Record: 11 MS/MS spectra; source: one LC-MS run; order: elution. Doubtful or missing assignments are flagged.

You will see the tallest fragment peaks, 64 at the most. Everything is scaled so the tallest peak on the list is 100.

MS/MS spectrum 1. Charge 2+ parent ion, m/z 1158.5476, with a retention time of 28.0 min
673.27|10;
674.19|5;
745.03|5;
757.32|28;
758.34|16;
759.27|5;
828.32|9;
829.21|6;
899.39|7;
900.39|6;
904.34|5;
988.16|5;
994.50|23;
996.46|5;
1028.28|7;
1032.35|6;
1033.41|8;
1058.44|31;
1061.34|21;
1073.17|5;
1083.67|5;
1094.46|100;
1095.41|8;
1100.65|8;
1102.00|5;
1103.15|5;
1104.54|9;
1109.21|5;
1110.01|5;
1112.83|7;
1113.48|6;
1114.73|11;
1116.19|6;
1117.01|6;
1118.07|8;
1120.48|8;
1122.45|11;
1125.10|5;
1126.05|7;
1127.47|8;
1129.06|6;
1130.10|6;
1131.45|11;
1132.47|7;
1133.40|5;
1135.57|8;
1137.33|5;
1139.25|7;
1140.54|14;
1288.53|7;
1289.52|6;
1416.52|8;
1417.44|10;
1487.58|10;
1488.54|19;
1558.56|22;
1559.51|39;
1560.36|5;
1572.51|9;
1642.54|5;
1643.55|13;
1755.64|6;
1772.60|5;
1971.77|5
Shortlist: {"(+229.16)-DQAEAC(+57.02)QQQQAAPVEADAR with an M+1 precursor": "more likely than not", "(+229.16)-DQAEAC(+57.02)QQQQ(+0.98)AAPVEADAR": "less likely"}
The extra dalton could be deamidation or an isotope peak.
Observed mass: 2315.081 Da (M+1 peak)
Peak assignments (top candidate): [(757.32, "y7+"), (828.32, "y8+"), (899.39, "y9+"), (1642.54, "y15+"), (673.27, "b4+"), (904.34, "b6+"), (1032.35, "b7+"), (1288.53, "b9+"), (1416.52, "b10+"), (1487.58, "b11+"), (1558.56, "b12+"), (674.19, "b4+ M+1"), (758.34, "y7+ M+1"), (829.21, "y8+ M+1"), (1289.52, "b9+ M+1")]

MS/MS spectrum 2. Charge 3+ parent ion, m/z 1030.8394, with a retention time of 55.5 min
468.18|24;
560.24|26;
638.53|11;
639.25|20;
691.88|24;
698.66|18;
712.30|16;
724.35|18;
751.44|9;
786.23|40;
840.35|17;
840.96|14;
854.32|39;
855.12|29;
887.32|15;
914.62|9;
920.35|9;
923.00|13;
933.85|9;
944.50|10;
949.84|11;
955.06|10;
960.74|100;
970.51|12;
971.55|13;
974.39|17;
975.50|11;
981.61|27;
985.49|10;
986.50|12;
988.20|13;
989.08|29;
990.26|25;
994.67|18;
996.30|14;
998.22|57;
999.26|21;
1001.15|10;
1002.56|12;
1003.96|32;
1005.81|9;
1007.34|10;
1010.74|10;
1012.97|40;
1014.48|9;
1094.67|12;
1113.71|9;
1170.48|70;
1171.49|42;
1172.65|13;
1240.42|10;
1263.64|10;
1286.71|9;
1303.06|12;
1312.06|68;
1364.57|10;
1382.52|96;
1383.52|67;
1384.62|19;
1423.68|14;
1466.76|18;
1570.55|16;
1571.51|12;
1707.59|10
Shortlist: {"(+229.16)-THPGGPGSDLAGFFHPDGPEYSSSSK(+229.16) with an M+1 precursor": "highly likely"}
Mods: a TMT 6/10/11-plex tag on the N-terminus and a TMT 6/10/11-plex tag on K26 | Monoisotopic mass: 3088.4932 Da | Bond coverage: 10 of 25 | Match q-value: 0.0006 | Observed mass: 3089.496 Da (M+1 peak) | Order taken from the database: T1-H2, P3-S8, D9-L10, A11-F13, P16-D17, P19-E20, S22-K26
Peak assignments: [(724.35, "y5+"), (887.32, "y6+"), (1113.71, "y8+"), (1170.48, "y9+"), (1382.52, "y11+"), (971.55, "y16++"), (1312.06, "y24++"), (468.18, "b2+"), (920.35, "b8+"), (1423.68, "b13+"), (712.30, "b13++"), (1570.55, "b14+"), (786.23, "b14++"), (1707.59, "b15+"), (854.32, "b15++"), (960.74, "b17++"), (989.08, "b18++"), (1364.57, "y11-H2O+"), (691.88, "y11++ or b19+++"), (1171.49, "y9+ M+1"), (1383.52, "y11+ M+1"), (1571.51, "b14+ M+1")]

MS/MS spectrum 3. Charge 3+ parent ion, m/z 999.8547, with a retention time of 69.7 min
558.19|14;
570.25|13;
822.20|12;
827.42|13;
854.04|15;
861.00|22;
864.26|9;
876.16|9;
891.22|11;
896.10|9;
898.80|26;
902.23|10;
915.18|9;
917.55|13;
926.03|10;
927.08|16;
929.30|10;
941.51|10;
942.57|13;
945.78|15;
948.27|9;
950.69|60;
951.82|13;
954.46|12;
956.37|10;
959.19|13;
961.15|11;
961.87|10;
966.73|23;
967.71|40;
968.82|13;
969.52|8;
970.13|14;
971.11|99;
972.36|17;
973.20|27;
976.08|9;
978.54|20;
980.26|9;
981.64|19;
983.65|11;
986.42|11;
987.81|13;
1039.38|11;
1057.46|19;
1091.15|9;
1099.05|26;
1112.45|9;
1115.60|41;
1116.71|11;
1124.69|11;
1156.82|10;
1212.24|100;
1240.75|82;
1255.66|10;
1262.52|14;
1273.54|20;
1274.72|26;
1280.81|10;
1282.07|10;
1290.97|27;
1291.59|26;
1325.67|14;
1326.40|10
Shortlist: {"FGVLTGPEGQAPEAGLTVSAPDFSVGHK(+229.16)": "highly likely"}
Mods: a TMT 6/10/11-plex tag on K28 | Monoisotopic mass: 2996.5446 Da | Bond coverage: 9 of 27 | Observed mass: 2996.542 Da | Order taken from the database: G2-T5, P7-E8, G9-Q10, P12-V18, S19-A20, P21-V25, G26-K28
Peak assignments: [(570.25, "y3+"), (1115.60, "y8+"), (1273.54, "y10+"), (971.11, "y17++"), (1099.05, "y20++"), (1212.24, "y22++"), (1240.75, "y23++"), (950.69, "y27+++"), (986.42, "b10+"), (1057.46, "b11+"), (1116.71, "y8+ M+1")]

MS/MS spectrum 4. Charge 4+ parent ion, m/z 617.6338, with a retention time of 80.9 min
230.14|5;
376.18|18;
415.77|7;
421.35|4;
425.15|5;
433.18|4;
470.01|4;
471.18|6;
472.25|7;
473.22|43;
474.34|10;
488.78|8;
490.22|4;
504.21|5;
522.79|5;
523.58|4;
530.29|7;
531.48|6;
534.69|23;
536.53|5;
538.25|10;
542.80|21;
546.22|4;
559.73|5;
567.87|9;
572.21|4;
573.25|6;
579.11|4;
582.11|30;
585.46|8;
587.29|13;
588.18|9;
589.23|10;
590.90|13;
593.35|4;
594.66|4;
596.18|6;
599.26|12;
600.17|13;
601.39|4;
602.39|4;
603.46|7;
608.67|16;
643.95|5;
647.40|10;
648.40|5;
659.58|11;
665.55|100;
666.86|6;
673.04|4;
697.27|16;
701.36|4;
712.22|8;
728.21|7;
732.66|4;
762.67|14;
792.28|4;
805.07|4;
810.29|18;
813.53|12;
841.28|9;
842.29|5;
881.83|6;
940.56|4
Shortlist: {"(+229.16)-LQEQLPELLETIK(+229.16)PK(+229.16) with an M+1 precursor": "almost certain"}
Mods: a TMT 6/10/11-plex tag on the N-terminus, a TMT 6/10/11-plex tag on K13 and a TMT 6/10/11-plex tag on K15 | Monoisotopic mass: 2465.5077 Da | Bond coverage: 11 of 14 | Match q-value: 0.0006 | Observed mass: 2466.506 Da (M+1 peak) | Order taken from the database: L1-Q2, P6-E7, I12-K13
Peak assignments: [(376.18, "y1+"), (473.22, "y2+"), (587.29, "y6++"), (643.95, "y7++"), (542.80, "y10+++"), (471.18, "b2+"), (600.17, "b3+"), (728.21, "b4+"), (841.28, "b5+"), (534.69, "b7++"), (590.90, "b8++"), (647.40, "b9++"), (712.22, "b10++"), (762.67, "b11++"), (572.21, "a3+"), (582.11, "b8-H2O++ or b3-H2O+"), (813.53, "y10++ or y3-NH3+"), (474.34, "y2+ M+1"), (842.29, "b5+ M+1")]

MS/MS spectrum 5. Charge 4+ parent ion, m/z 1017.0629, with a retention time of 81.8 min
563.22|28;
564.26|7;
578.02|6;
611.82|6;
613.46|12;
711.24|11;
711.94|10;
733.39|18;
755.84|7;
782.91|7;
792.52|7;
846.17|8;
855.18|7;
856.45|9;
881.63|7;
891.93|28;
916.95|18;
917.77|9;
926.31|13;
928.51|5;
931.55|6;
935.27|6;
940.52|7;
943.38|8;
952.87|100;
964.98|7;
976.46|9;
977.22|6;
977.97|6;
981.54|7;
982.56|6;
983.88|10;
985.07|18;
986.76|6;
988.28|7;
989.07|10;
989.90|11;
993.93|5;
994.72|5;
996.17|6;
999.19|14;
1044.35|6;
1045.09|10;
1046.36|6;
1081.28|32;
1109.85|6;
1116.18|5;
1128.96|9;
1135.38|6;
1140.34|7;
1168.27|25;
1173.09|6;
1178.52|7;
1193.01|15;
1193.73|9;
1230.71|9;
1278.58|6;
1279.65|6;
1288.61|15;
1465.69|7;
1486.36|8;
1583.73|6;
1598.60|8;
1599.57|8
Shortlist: {"(+229.16)-K(+229.16)PAAGLSAAPVPTAAAAPSPAGAPLLDFGNDFVPPPPR with an M+1 precursor": "highly likely"}
Mods: a TMT 6/10/11-plex tag on the N-terminus and a TMT 6/10/11-plex tag on K1 | Monoisotopic mass: 4063.2301 Da | Bond coverage: 13 of 37 | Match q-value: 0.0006 | Organism: Sus scrofa | Observed mass: 4064.222 Da (M+1 peak) | Order taken from the database: K1-A8, P10-V11, P12-A14, P18-S19, G22-A23, L25-V33, P34-R38
Peak assignments: [(563.22, "y5+"), (1583.73, "y14+"), (940.52, "y18++"), (989.07, "y19++"), (1081.28, "y21++"), (578.02, "b8++"), (613.46, "b9++"), (711.94, "b11++"), (846.17, "b14++"), (881.63, "b15++"), (916.95, "b16++"), (952.87, "b17++"), (1045.09, "b19++"), (1128.96, "b21++"), (1193.01, "b23++"), (564.26, "y5+ M+1")]

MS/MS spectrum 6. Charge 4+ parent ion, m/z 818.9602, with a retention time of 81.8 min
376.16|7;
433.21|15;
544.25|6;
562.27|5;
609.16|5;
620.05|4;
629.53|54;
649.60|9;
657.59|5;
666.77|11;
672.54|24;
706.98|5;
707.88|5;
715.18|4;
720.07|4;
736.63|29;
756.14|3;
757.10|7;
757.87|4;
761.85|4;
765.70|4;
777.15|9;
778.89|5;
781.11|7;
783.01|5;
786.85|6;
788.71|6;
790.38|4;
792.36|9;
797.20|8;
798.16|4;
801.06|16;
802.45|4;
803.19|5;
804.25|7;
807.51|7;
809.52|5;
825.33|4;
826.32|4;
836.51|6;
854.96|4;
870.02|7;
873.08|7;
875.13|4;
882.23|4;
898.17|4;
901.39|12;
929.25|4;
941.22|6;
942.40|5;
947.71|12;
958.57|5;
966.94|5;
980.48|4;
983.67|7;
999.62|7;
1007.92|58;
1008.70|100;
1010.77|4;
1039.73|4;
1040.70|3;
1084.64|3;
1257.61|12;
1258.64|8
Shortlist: {"(+229.16)-IPLFNTDVDNLEGK(+229.16)PPPVFASEGK(+229.16) with an M+1 precursor": "almost certain"}
Mods: a TMT 6/10/11-plex tag on the N-terminus, a TMT 6/10/11-plex tag on K14 and a TMT 6/10/11-plex tag on K24 | Monoisotopic mass: 3270.8109 Da | Bond coverage: 7 of 23 | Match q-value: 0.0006 | Observed mass: 3271.812 Da (M+1 peak) | Order taken from the database: I1-L11, G13-K14, P15-A20
Peak assignments: [(376.16, "y1+"), (433.21, "y2+"), (562.27, "y3+"), (649.60, "y4+"), (1257.61, "y10+"), (629.53, "y10++"), (836.51, "y12++"), (736.63, "b11++"), (801.06, "b12++"), (1007.92, "b14++"), (544.25, "y3-H2O+"), (792.36, "b12-H2O++ or b12-NH3++"), (901.39, "y13++ or y21-H2O+++"), (1258.64, "y10+ M+1")]

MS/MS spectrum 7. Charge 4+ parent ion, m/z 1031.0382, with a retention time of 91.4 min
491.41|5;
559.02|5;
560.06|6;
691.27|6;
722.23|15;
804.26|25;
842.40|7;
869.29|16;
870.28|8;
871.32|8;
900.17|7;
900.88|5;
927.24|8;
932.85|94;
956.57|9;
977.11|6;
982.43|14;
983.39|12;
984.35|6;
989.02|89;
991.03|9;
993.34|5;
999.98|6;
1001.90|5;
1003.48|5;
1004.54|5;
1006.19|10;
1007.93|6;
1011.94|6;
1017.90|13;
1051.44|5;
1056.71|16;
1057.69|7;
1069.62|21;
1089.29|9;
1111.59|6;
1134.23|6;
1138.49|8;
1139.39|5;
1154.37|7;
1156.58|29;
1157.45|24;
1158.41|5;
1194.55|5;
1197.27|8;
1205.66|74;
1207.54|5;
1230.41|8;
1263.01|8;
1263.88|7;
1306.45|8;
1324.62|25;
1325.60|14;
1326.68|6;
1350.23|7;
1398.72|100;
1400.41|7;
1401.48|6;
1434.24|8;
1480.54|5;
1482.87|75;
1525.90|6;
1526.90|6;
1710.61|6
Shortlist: {"(+229.16)-SNQYFLSSPAPSSDPSIAEIFQHLIAYHQEVGK(+229.16) with an M+2 precursor": "more likely than not", "(+229.16)-SNQYFLSSPAPSSDPSIAEIFQ(+0.98)HLIAYHQEVGK(+229.16) with an M+1 precursor": "less likely", "(+229.16)-SNQYFLSSPAPSSDPSIAEIFQHLIAYHQ(+0.98)EVGK(+229.16) with an M+1 precursor": "less likely"}
The extra dalton could be deamidation or an isotope peak.
Observed mass: 4120.124 Da (M+2 peak)
Peak assignments (top candidate): [(1089.29, "y7+"), (1056.71, "y16++"), (1263.01, "y20++"), (1398.72, "y23++"), (932.85, "y23+++"), (1434.24, "y24++"), (1525.90, "y26++"), (1017.90, "y26+++"), (1230.41, "y31+++"), (722.23, "b4+"), (869.29, "b5+"), (982.43, "b6+"), (1069.62, "b7+"), (1324.62, "b10+"), (1710.61, "b14+"), (1051.44, "b7-H2O+"), (1138.49, "b8-H2O+"), (956.57, "y14++ or y24+++"), (1156.58, "b8+ or y18++"), (870.28, "b5+ M+1"), (1325.60, "b10+ M+1")]

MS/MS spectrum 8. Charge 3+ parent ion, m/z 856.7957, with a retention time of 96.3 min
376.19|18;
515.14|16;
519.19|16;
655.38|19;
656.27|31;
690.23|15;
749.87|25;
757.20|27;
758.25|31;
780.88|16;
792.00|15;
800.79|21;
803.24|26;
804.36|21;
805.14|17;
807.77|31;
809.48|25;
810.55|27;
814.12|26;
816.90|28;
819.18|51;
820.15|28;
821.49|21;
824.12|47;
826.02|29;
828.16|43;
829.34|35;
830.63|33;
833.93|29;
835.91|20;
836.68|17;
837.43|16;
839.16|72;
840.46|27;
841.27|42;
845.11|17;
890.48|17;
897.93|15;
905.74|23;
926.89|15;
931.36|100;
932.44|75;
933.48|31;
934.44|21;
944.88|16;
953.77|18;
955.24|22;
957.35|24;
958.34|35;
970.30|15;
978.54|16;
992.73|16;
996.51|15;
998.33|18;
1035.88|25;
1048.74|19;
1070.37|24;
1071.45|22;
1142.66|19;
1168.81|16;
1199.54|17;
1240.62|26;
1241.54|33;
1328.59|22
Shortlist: {"(+229.16)-LESMLQPLVQELEATHSSLGR with an M+1 precursor": "almost certain"}
Mods: a TMT 6/10/11-plex tag on the N-terminus | Monoisotopic mass: 2566.3628 Da | Bond coverage: 13 of 20 | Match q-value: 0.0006 | Observed mass: 2567.365 Da (M+1 peak) | Order taken from the database: L1-E2, S3-M4, P7-V9, S17-L19, G20-R21
Peak assignments: [(519.19, "y5+"), (656.27, "y6+"), (757.20, "y7+"), (828.16, "y8+"), (957.35, "y9+"), (1070.37, "y10+"), (1199.54, "y11+"), (819.18, "y15++"), (1048.74, "y19++"), (690.23, "b4+"), (803.24, "b5+"), (931.36, "b6+"), (1240.62, "b9+"), (905.74, "b14++"), (1168.81, "b19++"), (932.44, "b6+ M+1")]

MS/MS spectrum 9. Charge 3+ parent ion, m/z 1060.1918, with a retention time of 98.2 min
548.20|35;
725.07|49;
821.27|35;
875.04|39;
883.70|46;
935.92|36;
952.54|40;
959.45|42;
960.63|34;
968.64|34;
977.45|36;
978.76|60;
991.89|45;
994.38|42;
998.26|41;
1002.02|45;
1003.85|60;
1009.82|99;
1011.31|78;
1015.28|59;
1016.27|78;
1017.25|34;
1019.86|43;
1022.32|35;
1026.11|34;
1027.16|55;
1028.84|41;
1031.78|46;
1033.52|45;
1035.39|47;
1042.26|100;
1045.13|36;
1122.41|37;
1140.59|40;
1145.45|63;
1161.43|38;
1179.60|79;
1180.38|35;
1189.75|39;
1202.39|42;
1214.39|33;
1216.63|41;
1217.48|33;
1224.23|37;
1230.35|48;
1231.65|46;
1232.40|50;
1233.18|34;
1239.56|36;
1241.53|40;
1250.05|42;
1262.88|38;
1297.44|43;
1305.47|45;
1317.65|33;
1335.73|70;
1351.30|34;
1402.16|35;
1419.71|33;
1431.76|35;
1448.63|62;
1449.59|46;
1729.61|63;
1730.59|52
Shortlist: {"(+229.16)-LM(+15.99)SDPDSSIIDFYPEDFAIDLN(+0.98)GK(+229.16) with an M+1 precursor": "less likely"}
Observed mass: 3177.554 Da (M+1 peak)
Peak assignments: [(548.20, "y3+"), (1448.63, "y11+"), (994.38, "y15++"), (1419.71, "b11+"), (978.76, "b15++"), (1145.45, "b18++"), (1449.59, "y11+ M+1")]

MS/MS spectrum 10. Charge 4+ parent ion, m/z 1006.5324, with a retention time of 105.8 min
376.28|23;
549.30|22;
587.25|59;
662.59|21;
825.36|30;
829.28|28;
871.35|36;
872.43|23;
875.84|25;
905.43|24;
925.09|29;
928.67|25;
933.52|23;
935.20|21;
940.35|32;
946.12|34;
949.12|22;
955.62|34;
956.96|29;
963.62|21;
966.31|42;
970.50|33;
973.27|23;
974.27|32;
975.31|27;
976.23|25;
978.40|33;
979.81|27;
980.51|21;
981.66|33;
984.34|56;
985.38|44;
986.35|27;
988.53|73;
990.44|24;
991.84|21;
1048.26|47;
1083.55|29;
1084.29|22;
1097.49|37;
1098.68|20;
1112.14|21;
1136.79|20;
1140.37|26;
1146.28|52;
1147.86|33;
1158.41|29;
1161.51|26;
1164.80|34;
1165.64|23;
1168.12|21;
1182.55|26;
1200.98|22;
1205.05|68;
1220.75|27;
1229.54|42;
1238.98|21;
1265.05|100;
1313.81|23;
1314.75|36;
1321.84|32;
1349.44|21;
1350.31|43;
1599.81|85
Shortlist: {"(+229.16)-LDIGQDLIQVAVAQYADTVRPEFYFN(+0.98)THPNK(+229.16) with an M+1 precursor": "more likely than not"}
Observed mass: 4022.100 Da (M+1 peak)
Peak assignments: [(376.28, "y1+"), (587.25, "y3+"), (825.36, "y5+"), (940.35, "y6+"), (990.44, "y14++"), (1048.26, "y15++"), (1083.55, "y16++"), (1164.80, "y17++"), (1229.54, "y18++"), (1265.05, "y19++"), (1349.44, "y21++"), (871.35, "b6+"), (984.34, "b7+"), (1097.49, "b8+"), (549.30, "b8++"), (1599.81, "b26++"), (955.62, "b16-H2O++"), (872.43, "b6+ M+1"), (985.38, "b7+ M+1"), (1098.68, "b8+ M+1")]

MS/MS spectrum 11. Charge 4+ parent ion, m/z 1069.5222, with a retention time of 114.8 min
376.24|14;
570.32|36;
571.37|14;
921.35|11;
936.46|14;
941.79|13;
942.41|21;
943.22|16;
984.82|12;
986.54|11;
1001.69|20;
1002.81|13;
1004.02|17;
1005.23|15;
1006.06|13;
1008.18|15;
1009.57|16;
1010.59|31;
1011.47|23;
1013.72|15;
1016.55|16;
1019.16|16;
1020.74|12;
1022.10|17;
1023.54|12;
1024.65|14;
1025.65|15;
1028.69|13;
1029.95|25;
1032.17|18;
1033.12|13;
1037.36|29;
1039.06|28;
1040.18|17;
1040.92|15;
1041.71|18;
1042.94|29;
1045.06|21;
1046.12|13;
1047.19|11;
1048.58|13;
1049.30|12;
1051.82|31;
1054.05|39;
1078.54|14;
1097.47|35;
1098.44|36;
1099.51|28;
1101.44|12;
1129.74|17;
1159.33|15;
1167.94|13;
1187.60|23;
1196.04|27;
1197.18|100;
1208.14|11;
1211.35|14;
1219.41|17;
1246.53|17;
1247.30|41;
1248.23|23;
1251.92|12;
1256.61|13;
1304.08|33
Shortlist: {"(+229.16)-NILPDEGEPTDEEITGDISDSMDFVLLNFAEM(+15.99)NK(+229.16) with an M+2 precursor": "more likely than not"}
Observed mass: 4274.060 Da (M+2 peak)
Peak assignments: [(376.24, "y1+"), (1098.44, "y7+"), (1196.04, "y19++"), (1246.53, "y20++"), (570.32, "b3+"), (1097.47, "b8+"), (571.37, "b3+ M+1"), (1099.51, "y7+ M+1")]

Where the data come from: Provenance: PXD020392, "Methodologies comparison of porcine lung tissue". The sample material stems from Sus scrofa domesticus. Sample conditions: material: lung tissue; tmt mix: control and hydrogen sulfide inhalation lung samples; fraction: fraction 4. Digestion protease: trypsin. Fragmentation by CID; spectra measured on Orbitrap Fusion Lumos. Fragment masses are of low resolution, good to about 0.5 m/z.